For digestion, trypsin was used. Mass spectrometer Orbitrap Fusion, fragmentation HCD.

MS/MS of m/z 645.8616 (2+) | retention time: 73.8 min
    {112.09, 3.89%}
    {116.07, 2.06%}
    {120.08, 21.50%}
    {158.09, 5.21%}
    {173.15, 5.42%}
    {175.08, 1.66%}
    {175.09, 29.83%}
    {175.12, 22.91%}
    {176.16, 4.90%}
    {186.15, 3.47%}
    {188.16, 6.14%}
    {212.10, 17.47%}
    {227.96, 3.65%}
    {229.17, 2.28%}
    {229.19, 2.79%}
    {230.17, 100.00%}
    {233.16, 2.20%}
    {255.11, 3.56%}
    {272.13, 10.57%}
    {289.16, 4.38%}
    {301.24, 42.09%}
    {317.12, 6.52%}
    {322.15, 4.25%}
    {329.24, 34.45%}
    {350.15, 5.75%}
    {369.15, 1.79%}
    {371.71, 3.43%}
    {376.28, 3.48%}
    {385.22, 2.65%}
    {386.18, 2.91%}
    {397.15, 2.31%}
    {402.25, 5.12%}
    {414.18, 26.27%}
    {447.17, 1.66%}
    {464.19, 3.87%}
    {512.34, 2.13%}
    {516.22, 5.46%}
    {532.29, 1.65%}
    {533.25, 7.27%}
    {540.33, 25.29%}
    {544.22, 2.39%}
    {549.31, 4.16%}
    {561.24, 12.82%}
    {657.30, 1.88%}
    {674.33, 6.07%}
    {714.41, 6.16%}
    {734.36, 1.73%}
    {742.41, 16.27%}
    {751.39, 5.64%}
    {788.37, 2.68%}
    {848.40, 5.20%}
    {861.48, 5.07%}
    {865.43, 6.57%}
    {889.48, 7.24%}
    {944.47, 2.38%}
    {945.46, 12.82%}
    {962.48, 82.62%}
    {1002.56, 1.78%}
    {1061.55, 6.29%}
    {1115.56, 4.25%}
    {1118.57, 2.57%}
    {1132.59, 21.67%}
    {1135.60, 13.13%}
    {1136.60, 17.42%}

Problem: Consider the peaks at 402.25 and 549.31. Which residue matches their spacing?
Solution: It works out to 147.06, which fits phenylalanine (F) (residue mass 147.07).

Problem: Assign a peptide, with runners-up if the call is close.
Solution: [TMT6plex]-VPNW[Oxidation]FLNR
Posterior probability: 0.90

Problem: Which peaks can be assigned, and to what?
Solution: imm. R-NH3 112.09, imm. F 120.08, y_1-NH3 158.09, y_1 175.12, int PN 212.10, whole tag 230.17, y_2-NH3 272.13, y_2 289.16, a_1 301.24, int NW[Oxidation] 317.12, int W[Oxidation]F-CO 322.15, b_1 329.24, int W[Oxidation]F 350.15, y_3-NH3 385.22, y_3 402.25, int PNW[Oxidation] 414.18, int NW[Oxidation]F 464.19, a_3 512.34, y_4-NH3 532.29, b_3 540.33, y_4 549.31, int PNW[Oxidation]F 561.24, int PNW[Oxidation]FL 674.33, a_4 714.41, y_5-NH3 734.36, b_4 742.41, y_5 751.39, int PNW[Oxidation]FLN 788.37, y_6-NH3 848.40, a_5 861.48, y_6 865.43, b_5 889.48, y_7-NH3 945.46, y_7 962.48, b_6 1002.56

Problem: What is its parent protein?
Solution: Small ribosomal subunit protein uS13 (RpS18, P41094), residues 79 to 86; it is shared, with other genes numbering 1.